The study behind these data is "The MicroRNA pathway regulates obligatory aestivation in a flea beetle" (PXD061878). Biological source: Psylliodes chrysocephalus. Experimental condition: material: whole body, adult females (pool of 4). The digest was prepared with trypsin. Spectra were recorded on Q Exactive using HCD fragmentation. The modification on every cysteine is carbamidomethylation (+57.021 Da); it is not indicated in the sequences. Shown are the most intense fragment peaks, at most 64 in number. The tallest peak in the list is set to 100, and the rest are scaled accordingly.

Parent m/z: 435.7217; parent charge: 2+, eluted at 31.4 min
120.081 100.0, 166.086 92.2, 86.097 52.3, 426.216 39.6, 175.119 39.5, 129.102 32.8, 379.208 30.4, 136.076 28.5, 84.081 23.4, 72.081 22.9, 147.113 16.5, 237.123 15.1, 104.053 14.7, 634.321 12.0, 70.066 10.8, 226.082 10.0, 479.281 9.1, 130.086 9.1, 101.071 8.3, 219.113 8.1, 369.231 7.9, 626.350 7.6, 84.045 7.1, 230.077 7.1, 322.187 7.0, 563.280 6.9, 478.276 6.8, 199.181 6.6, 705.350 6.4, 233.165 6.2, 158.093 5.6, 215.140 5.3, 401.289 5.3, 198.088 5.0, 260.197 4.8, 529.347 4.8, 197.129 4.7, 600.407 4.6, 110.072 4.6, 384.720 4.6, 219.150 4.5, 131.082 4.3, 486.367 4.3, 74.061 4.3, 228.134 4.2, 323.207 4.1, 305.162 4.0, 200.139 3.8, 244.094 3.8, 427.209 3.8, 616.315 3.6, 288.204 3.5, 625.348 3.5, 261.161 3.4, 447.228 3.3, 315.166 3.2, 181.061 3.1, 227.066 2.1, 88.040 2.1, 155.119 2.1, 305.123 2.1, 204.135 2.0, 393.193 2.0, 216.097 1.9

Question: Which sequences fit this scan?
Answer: {"KGETFAAF": "strong, 90%"}

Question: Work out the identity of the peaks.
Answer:
74.061,immonium T
84.045,immonium E-H2O
84.081,immonium K-NH3
120.081,immonium F
166.086,y1
219.113,y2-H2O
237.123,y2
315.166,b3
427.209,parent-NH3 2+
563.280,b5
616.315,b6-H2O
634.321,b6
705.350,b7